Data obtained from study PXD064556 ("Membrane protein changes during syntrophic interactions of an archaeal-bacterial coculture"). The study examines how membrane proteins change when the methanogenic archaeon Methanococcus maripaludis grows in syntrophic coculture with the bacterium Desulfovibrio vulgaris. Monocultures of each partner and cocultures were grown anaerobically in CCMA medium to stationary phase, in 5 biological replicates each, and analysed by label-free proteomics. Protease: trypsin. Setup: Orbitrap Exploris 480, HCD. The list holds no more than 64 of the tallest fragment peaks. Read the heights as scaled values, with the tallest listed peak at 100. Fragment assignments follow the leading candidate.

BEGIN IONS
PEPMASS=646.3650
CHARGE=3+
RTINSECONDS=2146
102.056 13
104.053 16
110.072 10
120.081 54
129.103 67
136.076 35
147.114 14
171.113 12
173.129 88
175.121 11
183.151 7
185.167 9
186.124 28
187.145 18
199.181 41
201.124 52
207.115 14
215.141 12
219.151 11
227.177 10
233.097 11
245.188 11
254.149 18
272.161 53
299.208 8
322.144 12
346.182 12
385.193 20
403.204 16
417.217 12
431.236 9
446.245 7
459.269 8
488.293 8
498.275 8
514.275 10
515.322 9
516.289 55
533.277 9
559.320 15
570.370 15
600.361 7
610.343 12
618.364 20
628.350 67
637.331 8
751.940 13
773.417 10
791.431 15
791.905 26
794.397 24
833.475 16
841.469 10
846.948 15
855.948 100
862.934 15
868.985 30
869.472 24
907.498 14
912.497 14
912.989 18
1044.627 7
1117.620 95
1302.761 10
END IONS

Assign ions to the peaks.
y1 = 175.121; y4 = 459.269; y5 = 516.289; y7 = 794.397; y8 = 907.498; y10 = 1117.620; y10 2+ = 559.320; y12 = 1302.761; y14 2+ = 751.940; y15 2+ = 833.475; y16 2+ = 868.985; b2 = 201.124; b3 = 272.161; b3-H2O = 254.149; b4-H2O = 417.217; a2 = 173.129; IG internal = 171.113; GK internal = 186.124; IL-CO internal = 199.181; IL internal = 227.177; IGK internal = 299.208; AYS internal = 322.144; Imm-M = 104.053; Imm-F = 120.081; Imm-Y = 136.076

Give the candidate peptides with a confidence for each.
SIAYSIGKPILFMGVGQR
Chance of being right: 99%

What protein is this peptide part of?
Signal recognition particle receptor FtsY (ftsY, Q6LZE6, Methanococcus maripaludis), residues 336 to 353.

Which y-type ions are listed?
y1, y4, y5, y7, y8, y10, y12, y14, y15 and y16.

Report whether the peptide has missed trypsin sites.
Zero.

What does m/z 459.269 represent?
m/z: 459.269 | Ion: y4 | Description: the last 4 residues (VGQR), charge 1+